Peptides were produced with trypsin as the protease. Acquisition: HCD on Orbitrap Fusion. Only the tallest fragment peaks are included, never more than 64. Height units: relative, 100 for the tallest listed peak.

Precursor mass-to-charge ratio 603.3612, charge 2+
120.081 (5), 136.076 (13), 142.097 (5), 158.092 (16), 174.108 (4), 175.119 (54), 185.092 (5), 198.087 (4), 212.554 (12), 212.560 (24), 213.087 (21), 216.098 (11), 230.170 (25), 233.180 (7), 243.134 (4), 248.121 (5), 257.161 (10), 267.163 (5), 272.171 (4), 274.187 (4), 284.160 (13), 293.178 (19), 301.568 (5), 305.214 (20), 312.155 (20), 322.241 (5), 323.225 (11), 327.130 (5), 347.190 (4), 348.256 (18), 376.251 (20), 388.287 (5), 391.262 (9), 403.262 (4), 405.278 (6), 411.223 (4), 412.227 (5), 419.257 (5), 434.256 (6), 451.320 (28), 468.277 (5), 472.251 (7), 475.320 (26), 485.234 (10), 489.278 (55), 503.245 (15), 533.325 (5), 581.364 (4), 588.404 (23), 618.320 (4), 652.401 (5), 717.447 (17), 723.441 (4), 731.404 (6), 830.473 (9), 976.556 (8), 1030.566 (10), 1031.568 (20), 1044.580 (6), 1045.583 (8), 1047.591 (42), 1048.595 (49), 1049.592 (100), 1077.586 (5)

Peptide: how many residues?
Length: 8 residues.

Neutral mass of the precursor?
(m/z − 1.00728) × 2 = 1204.708 Da.

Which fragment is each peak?
- y1, 175.119
- y2, 274.187
- y4, 489.278
- y5, 618.320
- y6, 731.404
- y7, 830.473
- b1, 376.251
- b2, 475.320
- b3, 588.404
- b4, 717.447
- y1-NH3, 158.092
- y2-NH3, 257.161
- y4-NH3, 472.251
- a1, 348.256
- tag ion, 305.214

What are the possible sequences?
[TMTpro]-AVLESQVR
Match confidence: secure, 99%

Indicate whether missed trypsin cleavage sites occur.
Missed sites: 0.